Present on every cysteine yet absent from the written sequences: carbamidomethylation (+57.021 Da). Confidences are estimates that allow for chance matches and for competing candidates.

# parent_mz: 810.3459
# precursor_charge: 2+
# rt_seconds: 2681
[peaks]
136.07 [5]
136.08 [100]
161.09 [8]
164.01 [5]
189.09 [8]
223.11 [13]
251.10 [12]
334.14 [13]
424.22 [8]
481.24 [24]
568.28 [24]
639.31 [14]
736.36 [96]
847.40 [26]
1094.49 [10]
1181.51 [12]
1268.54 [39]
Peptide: TSYSSDDQPASGGGYK
Chance of being right: 99%
Modified residues: none | Theoretical neutral mass: 1618.6747 Da | Mass error: +1.6 ppm | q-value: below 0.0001 | Source protein: Uncharacterized protein (LOC100809999, I1LDG0) | Protein positions: 64-79 | Precursor neutral mass: 1618.677 Da
Ions assigned: {"imm. Y": 136.08, "a2": 161.09, "b2": 189.09, "SY-CO internal": 223.11, "SY internal": 251.10, "b3-H2O": 334.14, "y4": 424.22, "y5": 481.24, "y6": 568.28, "y7": 639.31, "y8": 736.36, "y9-NH3": 847.40, "y11": 1094.49, "y12": 1181.51, "y13": 1268.54}

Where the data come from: The sample derives from Glycine max. The digesting enzyme was trypsin. MS used: Q Exactive HF.